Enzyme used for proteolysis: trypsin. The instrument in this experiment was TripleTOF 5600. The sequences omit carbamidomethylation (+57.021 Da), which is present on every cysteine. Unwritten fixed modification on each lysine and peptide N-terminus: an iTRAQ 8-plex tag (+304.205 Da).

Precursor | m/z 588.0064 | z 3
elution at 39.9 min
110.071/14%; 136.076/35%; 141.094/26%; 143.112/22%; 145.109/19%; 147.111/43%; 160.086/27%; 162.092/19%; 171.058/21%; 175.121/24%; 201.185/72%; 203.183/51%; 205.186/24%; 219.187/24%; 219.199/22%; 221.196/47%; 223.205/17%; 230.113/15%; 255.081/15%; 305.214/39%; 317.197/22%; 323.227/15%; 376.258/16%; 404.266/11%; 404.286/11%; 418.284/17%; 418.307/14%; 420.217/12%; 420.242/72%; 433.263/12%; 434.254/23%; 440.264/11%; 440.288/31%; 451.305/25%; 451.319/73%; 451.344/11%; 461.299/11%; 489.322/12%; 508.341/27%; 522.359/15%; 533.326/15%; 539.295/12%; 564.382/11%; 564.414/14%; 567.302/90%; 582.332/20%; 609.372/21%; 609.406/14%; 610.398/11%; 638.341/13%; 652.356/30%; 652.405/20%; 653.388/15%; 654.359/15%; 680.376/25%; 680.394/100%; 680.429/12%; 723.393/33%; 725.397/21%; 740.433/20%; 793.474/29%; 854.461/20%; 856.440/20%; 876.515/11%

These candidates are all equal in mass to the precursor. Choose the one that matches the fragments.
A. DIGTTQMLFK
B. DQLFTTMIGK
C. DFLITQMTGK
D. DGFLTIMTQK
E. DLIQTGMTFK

Result: C, DFLITQMTGK.

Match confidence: confident, 99%
Fragment ions: {"451.319": "y1", "508.341": "y2", "740.433": "y4", "420.242": "b1", "567.302": "b2", "680.394": "b3", "793.474": "b4", "723.393": "y4-NH3", "876.515": "b5-H2O", "652.405": "a3", "582.332": "prec-NH3+++", "305.214": "tag ion"}